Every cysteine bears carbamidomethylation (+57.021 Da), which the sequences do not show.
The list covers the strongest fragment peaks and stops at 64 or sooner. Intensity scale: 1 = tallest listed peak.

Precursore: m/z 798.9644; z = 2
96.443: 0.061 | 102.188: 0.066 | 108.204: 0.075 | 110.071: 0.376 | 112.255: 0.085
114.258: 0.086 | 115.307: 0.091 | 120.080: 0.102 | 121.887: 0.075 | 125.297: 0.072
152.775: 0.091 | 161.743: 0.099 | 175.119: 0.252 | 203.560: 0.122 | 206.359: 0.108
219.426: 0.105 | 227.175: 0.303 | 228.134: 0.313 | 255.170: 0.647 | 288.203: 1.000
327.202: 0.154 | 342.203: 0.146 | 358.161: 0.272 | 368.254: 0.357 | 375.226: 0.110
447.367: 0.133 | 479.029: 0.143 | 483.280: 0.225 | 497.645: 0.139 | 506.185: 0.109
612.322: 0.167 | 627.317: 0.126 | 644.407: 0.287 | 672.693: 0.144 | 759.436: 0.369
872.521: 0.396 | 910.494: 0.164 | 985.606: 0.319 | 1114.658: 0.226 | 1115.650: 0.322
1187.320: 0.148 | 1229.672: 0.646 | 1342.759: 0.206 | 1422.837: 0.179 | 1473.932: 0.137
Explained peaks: 175.12: y1, 288.20: y2, 644.41: y5, 759.44: y6, 872.52: y7, 985.61: y8, 1114.66: y9, 1229.67: y10, 1342.76: y11, 255.17: b2, 368.25: b3, 483.28: b4, 612.32: b5, 227.18: a2, 342.20: int. ILD, 358.16: int. LDE
Putative peptide: [Formyl]-LILDELLDIKDLR
Match probability: 0.85
Other possibilities: n/a
Modified residues: formylation on the N-terminus
Calculated mass: 1595.9134 Da
Precursor mass error: +0.5 ppm
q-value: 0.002
Order taken from the database: L1-I2, I9-D11

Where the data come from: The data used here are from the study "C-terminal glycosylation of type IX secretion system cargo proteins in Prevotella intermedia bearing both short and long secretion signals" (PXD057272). Species: Prevotella intermedia ATCC 25611 = DSM 20706. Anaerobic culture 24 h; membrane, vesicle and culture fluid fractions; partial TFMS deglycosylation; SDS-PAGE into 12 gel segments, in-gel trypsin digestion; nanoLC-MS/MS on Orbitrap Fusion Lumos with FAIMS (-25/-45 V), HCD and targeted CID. The proteins underwent trypsin digestion. Data were collected on Orbitrap Fusion Lumos.